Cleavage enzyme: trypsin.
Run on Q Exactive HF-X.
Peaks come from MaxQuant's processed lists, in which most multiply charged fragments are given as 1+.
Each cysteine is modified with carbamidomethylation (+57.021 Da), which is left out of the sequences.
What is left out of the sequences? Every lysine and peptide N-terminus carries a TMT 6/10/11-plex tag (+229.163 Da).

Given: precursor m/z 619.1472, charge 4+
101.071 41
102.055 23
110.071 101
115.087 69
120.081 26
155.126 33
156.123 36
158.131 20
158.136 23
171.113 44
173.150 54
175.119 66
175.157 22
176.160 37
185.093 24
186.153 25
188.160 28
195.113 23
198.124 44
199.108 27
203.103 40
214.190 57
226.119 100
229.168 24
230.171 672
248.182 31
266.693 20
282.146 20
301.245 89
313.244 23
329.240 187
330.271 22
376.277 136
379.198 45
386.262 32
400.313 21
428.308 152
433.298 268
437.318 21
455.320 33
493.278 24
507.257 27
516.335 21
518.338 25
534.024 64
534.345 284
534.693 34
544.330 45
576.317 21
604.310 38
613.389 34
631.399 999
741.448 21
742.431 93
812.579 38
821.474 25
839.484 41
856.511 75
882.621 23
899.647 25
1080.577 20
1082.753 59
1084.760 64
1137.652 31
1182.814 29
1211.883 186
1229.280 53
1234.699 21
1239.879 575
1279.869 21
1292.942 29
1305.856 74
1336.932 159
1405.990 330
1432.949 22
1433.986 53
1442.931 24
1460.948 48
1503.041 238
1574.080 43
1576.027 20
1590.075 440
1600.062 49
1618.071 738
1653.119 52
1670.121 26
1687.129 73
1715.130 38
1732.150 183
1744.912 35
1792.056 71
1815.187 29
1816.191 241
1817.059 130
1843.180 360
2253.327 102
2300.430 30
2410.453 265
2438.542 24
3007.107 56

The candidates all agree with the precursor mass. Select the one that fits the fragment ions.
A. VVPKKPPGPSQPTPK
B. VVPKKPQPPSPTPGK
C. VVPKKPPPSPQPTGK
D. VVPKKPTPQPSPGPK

Option: C; peptide: VVPKKPPPSPQPTGK.

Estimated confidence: 99%
Fragment assignments: 376.277 y(1) | 433.298 y(2) | 534.345 y(3) | 631.399 y(4) | 856.511 y(6) | 1137.652 y(9) | 1234.699 y(10) | 329.240 b(1) | 428.308 b(2) | 882.621 b(4) | 1239.879 b(5) | 1336.932 b(6) | 1433.986 b(7) | 1618.071 b(9) | 1715.130 b(10) | 1843.180 b(11) | 516.335 y(3)-18 | 613.389 y(4)-18 | 741.448 y(5)-18 | 742.431 y(5)-17 | 839.484 y(6)-17 | 1600.062 b(9)-18 | 301.245 a(1) | 400.313 a(2) | 1211.883 a(5) | 1405.990 a(7) | 1590.075 a(9) | 1687.129 a(10) | 1815.187 a(11) | 171.113 internal PT-28 | 185.093 internal PS | 195.113 internal PP | 198.124 internal PQ-28 | 199.108 internal PT | 226.119 internal PQ | 282.146 internal PPS | 379.198 internal PPPS | 455.320 internal PK | 507.257 internal PPSPQ | 604.310 internal PPPSPQ | 812.579 internal PKK | 101.071 immonium Q | 230.171 tag ion